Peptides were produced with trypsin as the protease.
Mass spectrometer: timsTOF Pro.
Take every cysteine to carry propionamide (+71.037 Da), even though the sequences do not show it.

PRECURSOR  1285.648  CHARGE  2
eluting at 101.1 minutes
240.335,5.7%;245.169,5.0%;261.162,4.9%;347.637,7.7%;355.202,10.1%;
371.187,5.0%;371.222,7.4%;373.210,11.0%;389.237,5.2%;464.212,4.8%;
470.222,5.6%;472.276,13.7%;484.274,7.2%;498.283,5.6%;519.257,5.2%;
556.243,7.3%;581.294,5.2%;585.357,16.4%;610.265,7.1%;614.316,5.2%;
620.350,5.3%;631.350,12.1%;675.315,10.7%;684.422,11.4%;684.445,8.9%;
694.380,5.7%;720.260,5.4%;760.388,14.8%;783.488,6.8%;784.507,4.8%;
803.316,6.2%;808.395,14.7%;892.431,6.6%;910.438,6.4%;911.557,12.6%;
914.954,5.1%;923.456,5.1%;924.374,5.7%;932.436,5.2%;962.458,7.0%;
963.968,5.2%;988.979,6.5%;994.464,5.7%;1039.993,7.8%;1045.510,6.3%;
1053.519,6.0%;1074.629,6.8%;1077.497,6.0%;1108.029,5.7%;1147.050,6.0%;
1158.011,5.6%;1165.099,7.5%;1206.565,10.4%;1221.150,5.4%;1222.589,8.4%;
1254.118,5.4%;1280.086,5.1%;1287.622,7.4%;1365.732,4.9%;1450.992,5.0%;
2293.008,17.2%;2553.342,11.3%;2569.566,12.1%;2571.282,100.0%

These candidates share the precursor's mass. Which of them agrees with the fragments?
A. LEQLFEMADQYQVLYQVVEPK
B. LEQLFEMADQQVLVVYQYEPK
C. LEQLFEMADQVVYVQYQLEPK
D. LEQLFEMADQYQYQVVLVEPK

Final answer: D, LEQLFEMADQYQYQVVLVEPK.

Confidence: 99%
Matched peaks: y3-H2O 355.202, b3 371.187, y3 373.210, y4 472.276, b4 484.274, internal QYQV 519.257, y5 585.357, b5-NH3 614.316, b5 631.350, y6 684.422, b6 760.388, y7 783.488, y8 911.557, b8 962.458, y9 1074.629, b9 1077.497, y11 1365.732